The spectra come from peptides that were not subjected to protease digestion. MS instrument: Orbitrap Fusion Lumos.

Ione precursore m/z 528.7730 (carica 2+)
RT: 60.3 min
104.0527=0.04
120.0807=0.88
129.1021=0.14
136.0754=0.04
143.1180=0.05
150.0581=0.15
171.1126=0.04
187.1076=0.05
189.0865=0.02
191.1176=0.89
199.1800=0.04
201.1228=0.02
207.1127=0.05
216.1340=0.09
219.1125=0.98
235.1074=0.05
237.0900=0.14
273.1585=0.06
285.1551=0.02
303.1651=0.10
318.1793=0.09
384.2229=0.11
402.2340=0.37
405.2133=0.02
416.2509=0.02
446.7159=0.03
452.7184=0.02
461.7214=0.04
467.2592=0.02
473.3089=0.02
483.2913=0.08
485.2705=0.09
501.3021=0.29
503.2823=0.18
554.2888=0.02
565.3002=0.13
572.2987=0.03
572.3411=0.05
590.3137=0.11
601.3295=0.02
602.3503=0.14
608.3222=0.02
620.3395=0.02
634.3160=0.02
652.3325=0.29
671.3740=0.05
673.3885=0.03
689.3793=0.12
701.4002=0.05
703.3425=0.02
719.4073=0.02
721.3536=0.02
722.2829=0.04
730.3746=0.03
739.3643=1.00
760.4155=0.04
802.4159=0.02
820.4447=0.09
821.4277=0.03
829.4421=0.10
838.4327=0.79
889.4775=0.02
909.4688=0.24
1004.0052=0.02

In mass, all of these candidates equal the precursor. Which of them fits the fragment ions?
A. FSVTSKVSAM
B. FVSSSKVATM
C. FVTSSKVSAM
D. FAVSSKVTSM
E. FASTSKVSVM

The peptide is FAVSSKVTSM (D). Matches among the b and y ions: 3 for A, 2 for B, 2 for C, 12 for D and 4 for E.

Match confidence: very high
What each peak is: 104.0527 = Imm-M; 120.0807 = Imm-F; 143.1180 = AV-CO internal; 150.0581 = y1+; 171.1126 = AV internal; 187.1076 = VS internal; 189.0865 = TS internal; 191.1176 = a2+; 201.1228 = VT internal; 216.1340 = SK internal; 219.1125 = b2+; 237.0900 = y2+; 285.1551 = SSK-H2O internal; 303.1651 = SSK internal; 318.1793 = b3+; 402.2340 = VSSK internal; 405.2133 = b4+; 416.2509 = SKVT internal; 565.3002 = y5+; 620.3395 = b6+; 634.3160 = y6-H2O+; 652.3325 = y6+; 701.4002 = b7-H2O+; 719.4073 = b7+; 721.3536 = y7-H2O+; 739.3643 = y7+; 838.4327 = y8+; 889.4775 = b9-H2O+; 909.4688 = y9+